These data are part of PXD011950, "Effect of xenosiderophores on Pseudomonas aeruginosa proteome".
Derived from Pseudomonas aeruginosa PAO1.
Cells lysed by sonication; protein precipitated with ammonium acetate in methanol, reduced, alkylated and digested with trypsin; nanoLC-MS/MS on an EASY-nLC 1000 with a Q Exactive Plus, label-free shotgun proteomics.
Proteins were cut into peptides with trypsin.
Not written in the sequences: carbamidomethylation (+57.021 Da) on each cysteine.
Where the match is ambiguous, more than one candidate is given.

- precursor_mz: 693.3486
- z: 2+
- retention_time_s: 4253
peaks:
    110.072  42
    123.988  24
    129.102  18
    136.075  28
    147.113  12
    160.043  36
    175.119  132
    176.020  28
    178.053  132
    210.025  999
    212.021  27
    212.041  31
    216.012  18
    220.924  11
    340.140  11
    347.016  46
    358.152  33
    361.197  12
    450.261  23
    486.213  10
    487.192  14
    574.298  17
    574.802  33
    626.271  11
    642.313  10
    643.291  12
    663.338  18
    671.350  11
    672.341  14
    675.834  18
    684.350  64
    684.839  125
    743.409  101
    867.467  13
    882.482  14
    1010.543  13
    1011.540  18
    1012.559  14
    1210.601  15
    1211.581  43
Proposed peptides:
1) GYHERPALSAER, probability 0.90
Modified residues: none
Chemical formula: C59H92N20O19
Calculated mass: 1384.6848 Da
Intensity explained: 33%
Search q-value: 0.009
Assignments:
110.072,immonium H
136.075,immonium Y
175.119,y1
340.140,b3-H2O
358.152,b3
450.261,y8 2+
487.192,b4
574.298,y10-H2O 2+
574.802,y10-NH3 2+
626.271,b5-NH3
643.291,b5
684.350,parent-H2O 2+
684.839,parent-NH3 2+
743.409,y7
882.482,y8-NH3
1010.543,y9-H2O
1011.540,y9-NH3
1211.581,b11